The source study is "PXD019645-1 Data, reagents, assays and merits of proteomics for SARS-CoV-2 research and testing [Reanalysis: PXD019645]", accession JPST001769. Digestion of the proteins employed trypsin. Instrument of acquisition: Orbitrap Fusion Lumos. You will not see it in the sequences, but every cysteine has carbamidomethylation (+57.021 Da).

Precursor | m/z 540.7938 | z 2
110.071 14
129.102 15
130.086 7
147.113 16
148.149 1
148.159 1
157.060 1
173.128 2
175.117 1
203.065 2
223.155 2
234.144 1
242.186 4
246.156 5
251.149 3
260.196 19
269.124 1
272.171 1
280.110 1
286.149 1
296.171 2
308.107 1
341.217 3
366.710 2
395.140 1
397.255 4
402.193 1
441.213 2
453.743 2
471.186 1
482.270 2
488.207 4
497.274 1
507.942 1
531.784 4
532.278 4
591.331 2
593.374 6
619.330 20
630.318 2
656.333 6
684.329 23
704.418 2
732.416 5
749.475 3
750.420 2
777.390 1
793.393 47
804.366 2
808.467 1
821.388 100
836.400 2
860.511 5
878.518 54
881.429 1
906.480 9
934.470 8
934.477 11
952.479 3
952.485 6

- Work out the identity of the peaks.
  y1 +K at 147.113 | y2 +I at 260.196 | y3 +H at 397.255 | y5 +PV at 593.374 | y6 +R at 749.475 | y7 +E at 878.518 | y8^2+ +D at 497.274 | b2 +SD at 203.065 | b4 +ER at 488.207 | b6 +PV at 684.329 | b7 +H at 821.388 | b8 +I at 934.477 | y1-H2O at 129.102 | y1-NH3 at 130.086 | y2-H2O at 242.186 | y7-H2O at 860.511 | b4-NH3 at 471.186 | b7-NH3 at 804.366 | b7-H2O^2+ at 402.193 | a6 at 656.333 | a7 at 793.393 | a8 at 906.480 | precursor-H2O^2+ at 531.784 | precursor-NH3^2+ at 532.278 | int. HI-CO at 223.155 | int. HI at 251.149 | int. ER at 286.149 | int. ERPV at 482.270 | imm H at 110.071

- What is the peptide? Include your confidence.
  SDERPVHIK
Est. probability: 99%
Could also be: none

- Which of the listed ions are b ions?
  b2, b4, b6, b7 and b8.

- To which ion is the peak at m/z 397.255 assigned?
  Ion y3 is the peak at m/z 397.255: the last 3 residues (HIK), charge 1+.